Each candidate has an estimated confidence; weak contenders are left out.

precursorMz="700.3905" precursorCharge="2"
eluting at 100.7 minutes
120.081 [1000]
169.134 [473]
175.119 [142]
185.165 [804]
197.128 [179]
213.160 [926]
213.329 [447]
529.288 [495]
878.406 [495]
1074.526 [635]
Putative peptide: IVLPVAYDAWPR
Probability: 0.90
Formula: C68H102N16O16; Theoretical neutral mass: 1398.7660 Da; Precursor mass error: +0.3 ppm; Intensity explained: 74%; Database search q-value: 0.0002; Stretches of unproven order: I1-V2, P4-V5, A6-D8, A9-P11
Peak annotations:
120.081 [1000] (unknown)
169.134 [473] (int(PV-CO))
175.119 [142] (y1)
185.165 [804] (a2)
197.128 [179] (int(PV))
213.160 [926] (b2)
213.329 [447] (unknown)
529.288 [495] (y4)
878.406 [495] (y7)
1074.526 [635] (y9)

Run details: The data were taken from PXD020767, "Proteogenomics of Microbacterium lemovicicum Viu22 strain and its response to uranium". The material is from Microbacterium sp. LEw-1055. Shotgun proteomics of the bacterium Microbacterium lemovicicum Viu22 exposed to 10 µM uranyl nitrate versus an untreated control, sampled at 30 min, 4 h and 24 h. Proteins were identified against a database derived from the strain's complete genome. Conditions of this sample: strain: Viu22. Digest: trypsin. Mass spectrometer used: Q Exactive HF.